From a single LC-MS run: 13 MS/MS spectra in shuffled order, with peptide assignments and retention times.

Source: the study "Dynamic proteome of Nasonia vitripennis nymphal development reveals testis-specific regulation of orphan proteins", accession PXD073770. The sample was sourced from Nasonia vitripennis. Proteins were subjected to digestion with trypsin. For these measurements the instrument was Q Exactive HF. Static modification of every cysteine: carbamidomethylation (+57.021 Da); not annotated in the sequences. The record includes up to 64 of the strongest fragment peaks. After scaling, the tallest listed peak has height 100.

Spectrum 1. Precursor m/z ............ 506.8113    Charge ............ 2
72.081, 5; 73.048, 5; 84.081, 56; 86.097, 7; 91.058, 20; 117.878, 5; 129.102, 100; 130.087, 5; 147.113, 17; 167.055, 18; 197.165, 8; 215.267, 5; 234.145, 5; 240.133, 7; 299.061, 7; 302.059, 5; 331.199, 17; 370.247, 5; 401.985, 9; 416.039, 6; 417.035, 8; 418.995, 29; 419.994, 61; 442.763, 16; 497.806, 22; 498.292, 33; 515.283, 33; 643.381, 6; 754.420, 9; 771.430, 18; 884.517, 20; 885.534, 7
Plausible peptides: {"KLQKPSPSK": "confident"}
Labelled peaks: 147.11 (y1), 234.15 (y2), 331.20 (y3), 515.28 (y5), 643.38 (y6), 771.43 (y7), 884.52 (y8), 442.76 (y8++), 370.25 (b3), 129.10 (y1-H2O), 130.09 (y1-NH3), 754.42 (y7-NH3), 497.81 (precursor-H2O++), 498.29 (precursor-NH3++), 84.08 (Imm-K-NH3), 86.10 (Imm-L/I)
RT: 6.1 min

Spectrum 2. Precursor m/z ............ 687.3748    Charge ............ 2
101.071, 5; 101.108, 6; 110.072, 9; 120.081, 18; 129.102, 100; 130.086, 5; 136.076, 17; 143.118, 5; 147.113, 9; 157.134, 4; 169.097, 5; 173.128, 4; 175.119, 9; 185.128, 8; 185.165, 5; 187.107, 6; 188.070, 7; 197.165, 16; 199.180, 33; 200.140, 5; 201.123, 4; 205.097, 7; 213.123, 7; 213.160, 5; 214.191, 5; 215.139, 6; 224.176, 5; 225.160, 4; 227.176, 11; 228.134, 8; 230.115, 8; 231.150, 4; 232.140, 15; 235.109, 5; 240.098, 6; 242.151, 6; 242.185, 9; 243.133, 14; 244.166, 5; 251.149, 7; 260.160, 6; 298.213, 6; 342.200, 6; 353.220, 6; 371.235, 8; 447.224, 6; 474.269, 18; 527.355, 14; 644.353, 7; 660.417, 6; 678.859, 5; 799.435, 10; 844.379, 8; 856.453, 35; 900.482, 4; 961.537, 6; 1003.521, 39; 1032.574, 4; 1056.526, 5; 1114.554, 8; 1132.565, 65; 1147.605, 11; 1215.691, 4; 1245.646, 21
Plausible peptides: {"KIEFGLPDLEGR": "confident"}
Labelled peaks: 175.12 (y1), 232.14 (y2), 474.27 (y4), 799.44 (y7), 856.45 (y8), 1003.52 (y9), 1132.57 (y10), 1245.65 (y11), 242.19 (b2), 900.48 (b8), 1114.55 (y10-H2O), 224.18 (b2-H2O), 225.16 (b2-NH3), 353.22 (b3-H2O), 101.11 (a1), 214.19 (a2), 678.86 (precursor-NH3++), 205.10 (int(FG)), 215.14 (int(IE-CO)), 243.13 (int(IE)), 447.22 (int(IEFG)), 120.08 (Imm-F)
RT: 67.7 min

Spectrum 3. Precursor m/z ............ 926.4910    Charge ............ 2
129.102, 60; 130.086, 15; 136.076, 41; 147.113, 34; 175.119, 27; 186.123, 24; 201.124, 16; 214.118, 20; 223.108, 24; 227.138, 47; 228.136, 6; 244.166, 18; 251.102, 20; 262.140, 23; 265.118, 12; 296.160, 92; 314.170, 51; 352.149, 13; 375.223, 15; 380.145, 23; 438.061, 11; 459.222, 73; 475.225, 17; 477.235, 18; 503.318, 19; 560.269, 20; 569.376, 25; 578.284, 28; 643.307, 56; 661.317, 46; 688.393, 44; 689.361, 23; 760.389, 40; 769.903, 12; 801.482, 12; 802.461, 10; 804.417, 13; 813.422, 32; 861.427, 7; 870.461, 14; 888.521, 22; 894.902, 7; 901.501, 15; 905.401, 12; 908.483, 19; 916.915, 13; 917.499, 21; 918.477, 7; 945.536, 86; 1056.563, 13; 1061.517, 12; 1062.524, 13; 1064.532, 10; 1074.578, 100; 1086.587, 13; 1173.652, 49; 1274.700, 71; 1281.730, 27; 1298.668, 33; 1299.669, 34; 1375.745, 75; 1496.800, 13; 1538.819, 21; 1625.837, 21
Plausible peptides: {"(ac)-AISYTTVEGSLGQKLDK": "confident"}
Labelled peaks: 147.11 (y1), 262.14 (y2), 375.22 (y3), 503.32 (y4), 688.39 (y6), 801.48 (y7), 888.52 (y8), 945.54 (y9), 1074.58 (y10), 1173.65 (y11), 1274.70 (y12), 1375.75 (y13), 1538.82 (y14), 769.90 (y14++), 1625.84 (y15), 813.42 (y15++), 227.14 (b2), 314.17 (b3), 477.24 (b4), 578.28 (b5), 129.10 (y1-H2O), 130.09 (y1-NH3), 1056.56 (y10-H2O), 804.42 (y15-H2O++), 296.16 (b3-H2O), 459.22 (b4-H2O), 560.27 (b5-H2O), 661.32 (b6-H2O), 760.39 (b7-H2O), 201.12 (int(IS)), 223.11 (int(SY-CO)), 251.10 (int(SY)), 265.12 (int(YT)), 352.15 (int(SYT)), 136.08 (Imm-Y)
RT: 74.2 min

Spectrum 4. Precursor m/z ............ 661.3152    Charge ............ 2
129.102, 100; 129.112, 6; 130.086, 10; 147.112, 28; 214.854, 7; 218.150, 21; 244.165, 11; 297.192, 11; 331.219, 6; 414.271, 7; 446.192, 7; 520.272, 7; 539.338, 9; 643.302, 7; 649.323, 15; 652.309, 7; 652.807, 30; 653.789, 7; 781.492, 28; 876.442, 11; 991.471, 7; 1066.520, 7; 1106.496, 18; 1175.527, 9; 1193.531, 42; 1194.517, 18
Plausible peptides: {"KSDDNLENSTAK": "confident"}
Labelled peaks: 147.11 (y1), 218.15 (y2), 520.27 (y5), 649.32 (y6), 876.44 (y8), 991.47 (y9), 1106.50 (y10), 1193.53 (y11), 446.19 (b4), 1175.53 (b11), 129.10 (y1-H2O), 130.09 (y1-NH3), 652.31 (precursor-H2O++), 652.81 (precursor-NH3++)
RT: 9.2 min

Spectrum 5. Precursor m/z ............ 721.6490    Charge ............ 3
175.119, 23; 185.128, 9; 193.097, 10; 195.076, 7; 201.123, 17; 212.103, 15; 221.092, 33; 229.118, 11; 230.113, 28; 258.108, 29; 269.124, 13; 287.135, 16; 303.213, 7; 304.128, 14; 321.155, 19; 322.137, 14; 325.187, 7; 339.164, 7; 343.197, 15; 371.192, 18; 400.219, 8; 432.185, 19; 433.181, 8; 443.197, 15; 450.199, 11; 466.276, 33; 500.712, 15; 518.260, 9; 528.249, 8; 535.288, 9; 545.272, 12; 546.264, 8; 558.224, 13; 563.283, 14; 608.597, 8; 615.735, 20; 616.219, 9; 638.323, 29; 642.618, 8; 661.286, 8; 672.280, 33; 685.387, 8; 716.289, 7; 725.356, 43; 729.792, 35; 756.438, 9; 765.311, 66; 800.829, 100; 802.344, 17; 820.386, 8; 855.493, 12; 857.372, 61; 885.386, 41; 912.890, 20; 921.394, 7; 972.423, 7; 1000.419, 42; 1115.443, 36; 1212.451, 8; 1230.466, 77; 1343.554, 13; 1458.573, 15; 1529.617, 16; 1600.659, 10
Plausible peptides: {"YGTQLAADIDDDCSGDYKR": "confident"}
Labelled peaks: 175.12 (y1), 303.21 (y2), 466.28 (y3), 638.32 (y5), 725.36 (y6), 885.39 (y7), 443.20 (y7++), 1000.42 (y8), 500.71 (y8++), 1115.44 (y9), 558.22 (y9++), 1230.47 (y10), 615.74 (y10++), 1343.55 (y11), 672.28 (y11++), 1458.57 (y12), 729.79 (y12++), 1529.62 (y13), 765.31 (y13++), 1600.66 (y14), 800.83 (y14++), 857.37 (y15++), 921.39 (y16++), 221.09 (b2), 322.14 (b3), 450.20 (b4), 563.28 (b5), 820.39 (b8), 1212.45 (y10-H2O), 912.89 (y16-NH3++), 304.13 (b3-H2O), 432.19 (b4-H2O), 545.27 (b5-H2O), 193.10 (a2), 535.29 (a5), 185.13 (int(LA)), 201.12 (int(DI-CO)), 212.10 (int(TQ-H2O)), 229.12 (int(DI)), 230.11 (int(TQ)), 258.11 (int(AAD)), 269.12 (int(GTQ-H2O)), 287.14 (int(GTQ)), 325.19 (int(TQL-H2O)), 343.20 (int(TQL)), 371.19 (int(LAAD)), 400.22 (int(GTQL))
RT: 45.3 min

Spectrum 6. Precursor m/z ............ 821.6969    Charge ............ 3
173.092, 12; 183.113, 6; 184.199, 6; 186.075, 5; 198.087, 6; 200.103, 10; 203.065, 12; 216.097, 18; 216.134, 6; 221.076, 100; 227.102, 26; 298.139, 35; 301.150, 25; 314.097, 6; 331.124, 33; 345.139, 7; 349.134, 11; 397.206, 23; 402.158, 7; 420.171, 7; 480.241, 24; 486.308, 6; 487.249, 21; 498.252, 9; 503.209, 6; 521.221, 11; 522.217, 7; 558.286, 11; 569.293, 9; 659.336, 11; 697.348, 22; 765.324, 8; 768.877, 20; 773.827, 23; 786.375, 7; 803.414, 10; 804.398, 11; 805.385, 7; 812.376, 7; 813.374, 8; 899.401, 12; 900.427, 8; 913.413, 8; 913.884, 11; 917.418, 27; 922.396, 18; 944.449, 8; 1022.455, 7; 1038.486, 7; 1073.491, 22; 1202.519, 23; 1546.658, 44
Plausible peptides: {"SKAAEATNGNEETNEPEAVTAQSD": "confident"}
Labelled peaks: 221.08 (y2), 349.13 (y3), 420.17 (y4), 521.22 (y5), 917.42 (y9), 216.13 (b2), 487.25 (b5), 558.29 (b6), 659.34 (b7), 944.45 (b10), 1073.49 (b11), 1202.52 (b12), 1546.66 (b15), 773.83 (b15++), 922.40 (b18++), 1022.46 (b20++), 203.07 (y2-H2O), 331.12 (y3-H2O), 402.16 (y4-H2O), 503.21 (y5-H2O), 899.40 (y9-H2O), 812.38 (b9-H2O), 813.37 (b9-NH3), 765.32 (b15-NH3++), 913.88 (b18-NH3++), 173.09 (int(AT)), 198.09 (int(TN-H2O)), 200.10 (int(AQ)), 216.10 (int(TN)), 227.10 (int(EP)), 298.14 (int(PEA)), 301.15 (int(TAQ)), 345.14 (int(ETN)), 397.21 (int(PEAV)), 498.25 (int(PEAVT)), 569.29 (int(PEAVTA))
RT: 28.5 min

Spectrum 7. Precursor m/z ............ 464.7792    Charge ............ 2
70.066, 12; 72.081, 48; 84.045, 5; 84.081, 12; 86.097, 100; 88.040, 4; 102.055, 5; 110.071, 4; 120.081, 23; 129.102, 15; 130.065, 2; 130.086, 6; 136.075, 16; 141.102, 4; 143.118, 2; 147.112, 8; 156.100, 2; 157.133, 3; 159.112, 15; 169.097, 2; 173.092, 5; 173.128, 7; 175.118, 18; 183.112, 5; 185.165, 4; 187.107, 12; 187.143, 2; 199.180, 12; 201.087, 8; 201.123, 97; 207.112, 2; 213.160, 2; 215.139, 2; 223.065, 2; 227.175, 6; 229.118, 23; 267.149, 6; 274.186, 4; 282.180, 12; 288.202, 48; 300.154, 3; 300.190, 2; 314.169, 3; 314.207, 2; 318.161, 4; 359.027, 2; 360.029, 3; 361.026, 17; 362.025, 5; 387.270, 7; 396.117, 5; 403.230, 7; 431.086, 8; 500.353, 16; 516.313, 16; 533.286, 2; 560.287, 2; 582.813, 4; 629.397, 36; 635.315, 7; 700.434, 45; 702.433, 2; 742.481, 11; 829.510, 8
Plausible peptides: {"DIAELIVR": "confident"}
Labelled peaks: 175.12 (y1), 274.19 (y2), 387.27 (y3), 500.35 (y4), 629.40 (y5), 700.43 (y6), 229.12 (b2), 300.15 (b3), 88.04 (a1), 201.12 (a2), 173.09 (int(AE-CO)), 185.17 (int(IV-CO)), 199.18 (int(LI-CO)), 201.09 (int(AE)), 213.16 (int(IV)), 227.18 (int(LI)), 314.17 (int(IAE)), 72.08 (Imm-V), 84.05 (Imm-E-H2O), 86.10 (Imm-L/I), 102.06 (Imm-E)
Apparently also in the isolation window: VSILLDIR, 2+, precursor 464.79. Ions: 187.11 (b2), 288.20 (y2), 300.19 (b3), 403.23 (y3), 516.31 (y4), 742.48 (y6), 829.51 (y7)
RT: 71.0 min

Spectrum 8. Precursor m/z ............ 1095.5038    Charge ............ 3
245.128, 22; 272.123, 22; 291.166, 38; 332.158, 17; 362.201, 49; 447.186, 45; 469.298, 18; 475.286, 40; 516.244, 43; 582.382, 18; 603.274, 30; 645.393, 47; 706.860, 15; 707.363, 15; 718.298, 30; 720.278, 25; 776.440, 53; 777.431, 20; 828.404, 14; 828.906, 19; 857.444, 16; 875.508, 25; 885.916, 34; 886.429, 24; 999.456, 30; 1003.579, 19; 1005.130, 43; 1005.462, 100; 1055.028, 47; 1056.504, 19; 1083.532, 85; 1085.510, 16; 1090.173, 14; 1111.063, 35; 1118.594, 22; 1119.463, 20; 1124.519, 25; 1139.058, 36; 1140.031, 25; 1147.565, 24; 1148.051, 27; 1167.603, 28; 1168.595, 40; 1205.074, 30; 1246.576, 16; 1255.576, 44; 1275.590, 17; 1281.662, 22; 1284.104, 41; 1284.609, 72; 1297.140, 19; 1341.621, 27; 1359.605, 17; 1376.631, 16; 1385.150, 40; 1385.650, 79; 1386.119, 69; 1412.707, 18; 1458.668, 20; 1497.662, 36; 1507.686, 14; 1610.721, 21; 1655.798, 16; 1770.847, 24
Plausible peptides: {"VGDPFSDGTDQGPQIDQDMYDKVMGLIASGK": "confident"}
Labelled peaks: 291.17 (y3), 362.20 (y4), 475.29 (y5), 645.39 (y7), 776.44 (y8), 875.51 (y9), 1003.58 (y10), 1281.66 (y12), 1412.71 (y13), 706.86 (y13++), 1655.80 (y15), 828.40 (y15++), 1770.85 (y16), 885.92 (y16++), 1055.03 (y19++), 1083.53 (y20++), 1147.57 (y21++), 1205.07 (y22++), 1255.58 (y23++), 1284.10 (y24++), 1341.62 (y25++), 1385.15 (y26++), 1458.67 (y27++), 1005.13 (y28+++), 272.12 (b3), 516.24 (b5), 603.27 (b6), 718.30 (b7), 1119.46 (b11), 1497.66 (b28++), 1139.06 (y21-NH3++), 1246.58 (y23-H2O++), 1275.59 (y24-NH3++), 1376.63 (y26-NH3++), 245.13 (int(PF)), 332.16 (int(PFS)), 447.19 (int(DPFS)), 707.36 (y13++ 13C), 828.91 (y15++ 13C), 1005.46 (y28+++ 13C), 1284.61 (y24++ 13C), 1385.65 (y26++ 13C)
RT: 87.1 min

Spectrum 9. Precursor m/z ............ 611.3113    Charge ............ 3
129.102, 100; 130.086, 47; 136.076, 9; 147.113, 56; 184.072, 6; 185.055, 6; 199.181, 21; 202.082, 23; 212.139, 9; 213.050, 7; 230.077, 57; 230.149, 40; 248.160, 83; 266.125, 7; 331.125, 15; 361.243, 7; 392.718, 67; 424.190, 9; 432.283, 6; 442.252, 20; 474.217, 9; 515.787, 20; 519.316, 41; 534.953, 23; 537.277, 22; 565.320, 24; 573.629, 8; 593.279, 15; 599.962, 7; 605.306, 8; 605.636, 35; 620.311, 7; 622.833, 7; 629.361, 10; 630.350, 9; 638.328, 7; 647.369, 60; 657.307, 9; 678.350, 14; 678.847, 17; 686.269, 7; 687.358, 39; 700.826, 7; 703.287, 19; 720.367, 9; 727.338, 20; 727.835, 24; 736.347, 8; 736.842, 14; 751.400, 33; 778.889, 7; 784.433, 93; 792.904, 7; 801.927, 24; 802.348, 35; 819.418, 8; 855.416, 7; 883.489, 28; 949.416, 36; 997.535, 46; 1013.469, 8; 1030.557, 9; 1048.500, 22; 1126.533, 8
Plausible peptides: {"NDTKEDVFVHQSAITK": "confident"}
Labelled peaks: 147.11 (y1), 248.16 (y2), 361.24 (y3), 432.28 (y4), 519.32 (y5), 647.37 (y6), 784.43 (y7), 392.72 (y7++), 883.49 (y8), 442.25 (y8++), 1030.56 (y9), 515.79 (y9++), 565.32 (y10++), 622.83 (y11++), 687.36 (y12++), 751.40 (y13++), 801.93 (y14++), 534.95 (y14+++), 230.08 (b2), 331.13 (b3), 703.29 (b6), 802.35 (b7), 949.42 (b8), 1048.50 (b9), 593.28 (b10++), 657.31 (b11++), 700.83 (b12++), 736.35 (b13++), 129.10 (y1-H2O), 130.09 (y1-NH3), 230.15 (y2-H2O), 629.36 (y6-H2O), 630.35 (y6-NH3), 678.35 (y12-H2O++), 678.85 (y12-NH3++), 213.05 (b2-NH3), 686.27 (b6-NH3), 727.34 (b13-H2O++), 727.84 (b13-NH3++), 202.08 (a2), 605.31 (precursor-H2O+++), 605.64 (precursor-NH3+++), 266.13 (int(HQ)), 424.19 (int(HQSA)), 474.22 (int(DTKE)), 736.84 (b13++ 13C)
RT: 31.1 min

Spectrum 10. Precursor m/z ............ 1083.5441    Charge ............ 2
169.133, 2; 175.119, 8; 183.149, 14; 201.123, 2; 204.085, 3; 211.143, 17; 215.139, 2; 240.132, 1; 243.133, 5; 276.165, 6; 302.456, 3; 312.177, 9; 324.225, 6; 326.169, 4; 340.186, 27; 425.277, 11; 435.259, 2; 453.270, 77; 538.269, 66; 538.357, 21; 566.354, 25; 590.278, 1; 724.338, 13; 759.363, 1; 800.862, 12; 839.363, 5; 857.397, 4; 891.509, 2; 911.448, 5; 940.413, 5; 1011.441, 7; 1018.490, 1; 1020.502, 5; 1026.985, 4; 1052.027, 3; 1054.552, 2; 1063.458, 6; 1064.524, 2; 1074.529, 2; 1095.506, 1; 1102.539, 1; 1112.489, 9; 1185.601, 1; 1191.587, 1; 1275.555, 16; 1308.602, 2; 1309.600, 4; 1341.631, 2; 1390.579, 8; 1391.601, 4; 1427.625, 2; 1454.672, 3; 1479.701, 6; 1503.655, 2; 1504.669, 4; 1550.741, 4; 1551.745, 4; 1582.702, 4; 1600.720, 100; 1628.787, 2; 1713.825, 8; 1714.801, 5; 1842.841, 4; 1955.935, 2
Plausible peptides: {"LPIEIPLDYTATDADPEHR": "confident"}
Labelled peaks: 175.12 (y1), 312.18 (y2), 538.27 (y4), 724.34 (y6), 839.36 (y7), 940.41 (y8), 1011.44 (y9), 1112.49 (y10), 1275.56 (y11), 1390.58 (y12), 1503.66 (y13), 1600.72 (y14), 800.86 (y14++), 1713.83 (y15), 857.40 (y15++), 1842.84 (y16), 1955.94 (y17), 1026.99 (y18++), 211.14 (b2), 324.23 (b3), 453.27 (b4), 566.35 (b5), 891.51 (b8), 1628.79 (b15), 1582.70 (y14-H2O), 1018.49 (y18-NH3++), 435.26 (b4-H2O), 183.15 (a2), 425.28 (a4), 538.36 (a5), 1074.53 (precursor-H2O++), 215.14 (int(IE-CO)), 243.13 (int(IE)), 326.17 (int(PLD)), 340.19 (int(PIE)), 590.28 (int(PLDYT))
RT: 78.1 min

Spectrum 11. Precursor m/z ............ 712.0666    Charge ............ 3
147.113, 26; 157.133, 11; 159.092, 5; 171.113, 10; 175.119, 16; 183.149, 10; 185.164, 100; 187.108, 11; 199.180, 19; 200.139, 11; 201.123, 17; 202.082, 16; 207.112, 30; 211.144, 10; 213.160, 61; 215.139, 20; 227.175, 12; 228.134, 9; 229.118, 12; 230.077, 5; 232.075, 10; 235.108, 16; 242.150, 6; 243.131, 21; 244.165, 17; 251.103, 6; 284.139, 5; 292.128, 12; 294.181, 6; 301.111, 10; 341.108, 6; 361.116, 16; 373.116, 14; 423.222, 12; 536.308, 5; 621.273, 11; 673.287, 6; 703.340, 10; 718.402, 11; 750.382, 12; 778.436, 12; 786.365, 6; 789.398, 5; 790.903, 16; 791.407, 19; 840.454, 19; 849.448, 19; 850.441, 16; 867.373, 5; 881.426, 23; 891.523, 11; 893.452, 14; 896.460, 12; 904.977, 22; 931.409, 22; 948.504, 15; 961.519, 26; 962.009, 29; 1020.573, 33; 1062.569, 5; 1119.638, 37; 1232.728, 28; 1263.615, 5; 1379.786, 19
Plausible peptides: {"VLLENDAFLVELNKLFEK": "confident"}
Labelled peaks: 147.11 (y1), 423.22 (y3), 536.31 (y4), 778.44 (y6), 891.52 (y7), 1020.57 (y8), 1119.64 (y9), 1232.73 (y10), 1379.79 (y11), 840.45 (y14++), 904.98 (y15++), 961.52 (y16++), 213.16 (b2), 896.46 (y15-NH3++), 185.16 (a2), 199.18 (int(LL-CO)), 200.14 (int(LN-CO)), 201.12 (int(VE-CO)), 202.08 (int(ND-CO)), 227.18 (int(LL)), 228.13 (int(LN)), 229.12 (int(VE)), 230.08 (int(ND))
RT: 87.9 min

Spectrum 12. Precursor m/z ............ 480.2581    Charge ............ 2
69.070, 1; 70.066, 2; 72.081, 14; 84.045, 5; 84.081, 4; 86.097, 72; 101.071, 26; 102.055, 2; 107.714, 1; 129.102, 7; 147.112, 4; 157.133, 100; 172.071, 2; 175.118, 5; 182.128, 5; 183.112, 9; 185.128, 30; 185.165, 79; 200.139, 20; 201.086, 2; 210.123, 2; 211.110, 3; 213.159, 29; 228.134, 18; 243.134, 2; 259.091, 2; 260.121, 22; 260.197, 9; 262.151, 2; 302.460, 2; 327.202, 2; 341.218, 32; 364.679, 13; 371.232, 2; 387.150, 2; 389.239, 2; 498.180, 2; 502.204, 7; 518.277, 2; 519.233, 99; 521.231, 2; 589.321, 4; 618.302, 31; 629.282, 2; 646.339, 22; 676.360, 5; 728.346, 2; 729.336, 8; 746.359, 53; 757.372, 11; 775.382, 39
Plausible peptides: {"AIEGAEELK": "confident"}
Labelled peaks: 147.11 (y1), 260.20 (y2), 389.24 (y3), 518.28 (y4), 589.32 (y5), 646.34 (y6), 775.38 (y7), 185.13 (b2), 129.10 (y1-H2O), 371.23 (y3-H2O), 757.37 (y7-H2O), 157.13 (a2), 387.15 (int(EGAE)), 84.05 (Imm-E-H2O), 84.08 (Imm-K-NH3), 86.10 (Imm-L/I), 102.06 (Imm-E)
Apparently also in the isolation window: LVQVPCSR, 2+, precursor 479.76. Ions: 175.12 (y1), 213.16 (b2), 262.15 (y2), 341.22 (b3), 519.23 (y4), 618.30 (y5), 746.36 (y6)
RT: 29.0 min

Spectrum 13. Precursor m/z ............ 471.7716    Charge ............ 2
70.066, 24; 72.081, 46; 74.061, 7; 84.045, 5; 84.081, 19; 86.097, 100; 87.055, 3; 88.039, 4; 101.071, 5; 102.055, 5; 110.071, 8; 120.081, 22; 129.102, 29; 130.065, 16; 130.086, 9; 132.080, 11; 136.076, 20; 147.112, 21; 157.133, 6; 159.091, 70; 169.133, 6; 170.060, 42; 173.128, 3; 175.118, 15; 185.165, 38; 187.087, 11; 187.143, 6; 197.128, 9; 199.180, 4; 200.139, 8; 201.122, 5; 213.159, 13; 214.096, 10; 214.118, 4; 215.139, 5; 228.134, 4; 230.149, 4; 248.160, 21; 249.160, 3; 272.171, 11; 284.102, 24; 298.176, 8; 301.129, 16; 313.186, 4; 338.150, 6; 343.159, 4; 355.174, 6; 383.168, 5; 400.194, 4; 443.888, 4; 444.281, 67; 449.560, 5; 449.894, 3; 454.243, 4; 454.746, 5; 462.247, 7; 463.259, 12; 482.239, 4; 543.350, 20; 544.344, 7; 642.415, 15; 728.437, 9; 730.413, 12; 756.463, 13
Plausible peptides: {"WNVVPVTK": "fairly confident"}
Labelled peaks: 147.11 (y1), 248.16 (y2), 444.28 (y4), 543.35 (y5), 642.42 (y6), 756.46 (y7), 301.13 (b2), 400.19 (b3), 129.10 (y1-H2O), 130.09 (y1-NH3), 230.15 (y2-H2O), 284.10 (b2-NH3), 383.17 (b3-NH3), 482.24 (b4-NH3), 463.26 (precursor-NH3++), 169.13 (int(VP-CO)), 173.13 (int(VT-CO)), 197.13 (int(VP)), 201.12 (int(VT)), 214.12 (int(NV)), 298.18 (int(PVT)), 313.19 (int(NVV)), 70.07 (Imm-P), 72.08 (Imm-V), 74.06 (Imm-T), 84.08 (Imm-K-NH3), 87.06 (Imm-N), 159.09 (Imm-W)
RT: 48.8 min